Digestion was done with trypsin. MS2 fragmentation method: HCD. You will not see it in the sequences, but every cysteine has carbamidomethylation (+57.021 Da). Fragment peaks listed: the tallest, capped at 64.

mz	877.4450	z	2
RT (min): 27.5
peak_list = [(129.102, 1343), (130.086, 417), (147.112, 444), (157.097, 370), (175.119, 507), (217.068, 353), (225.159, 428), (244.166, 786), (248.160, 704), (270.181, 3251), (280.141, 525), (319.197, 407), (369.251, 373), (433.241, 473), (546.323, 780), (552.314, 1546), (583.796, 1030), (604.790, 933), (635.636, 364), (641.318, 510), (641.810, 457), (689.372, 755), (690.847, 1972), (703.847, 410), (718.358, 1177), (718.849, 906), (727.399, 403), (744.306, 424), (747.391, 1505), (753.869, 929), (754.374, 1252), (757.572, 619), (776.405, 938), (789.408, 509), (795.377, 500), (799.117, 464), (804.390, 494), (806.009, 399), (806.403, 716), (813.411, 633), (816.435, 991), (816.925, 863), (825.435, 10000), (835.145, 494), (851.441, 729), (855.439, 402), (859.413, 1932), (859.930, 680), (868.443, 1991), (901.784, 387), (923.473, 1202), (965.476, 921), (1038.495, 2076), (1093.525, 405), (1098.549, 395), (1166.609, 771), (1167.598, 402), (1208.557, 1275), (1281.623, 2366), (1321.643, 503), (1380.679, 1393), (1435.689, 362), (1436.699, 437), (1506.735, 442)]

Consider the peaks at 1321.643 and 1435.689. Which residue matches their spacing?
With a residue mass of 114.043, asparagine (N) matches the gap of 114.046.

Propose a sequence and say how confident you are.
AAHTAERLDQDINATK
Certainty: 0.99

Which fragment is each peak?
129.102  y_1-H2O
130.086  y_1-NH3
147.112  y_1
248.160  y_2
280.141  b_3
319.197  y_3
433.241  y_4
546.323  y_5
604.790  b_11++
718.358  b_13++
753.869  b_14++
754.374  b_14++ iso1
789.408  y_7
795.377  b_15-H2O++
804.390  b_15++
806.403  y_14++
868.443  precursor-H2O++
965.476  b_9
1093.525  b_10
1208.557  b_11
1321.643  b_12
1435.689  b_13
1436.699  b_13 iso1
1506.735  b_14

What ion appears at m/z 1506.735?
You are looking at b_14 at m/z 1506.735, which corresponds to the first 14 residues (AAHTAERLDQDINA), charge 1+.

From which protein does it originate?
Cdc42-interacting protein 4 (Trip10, Q8CJ53), residues 151 to 166.

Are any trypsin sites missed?
1 left uncut: after R7.

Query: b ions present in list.
b3, b9, b10, b11, b12, b13, b14 and b15.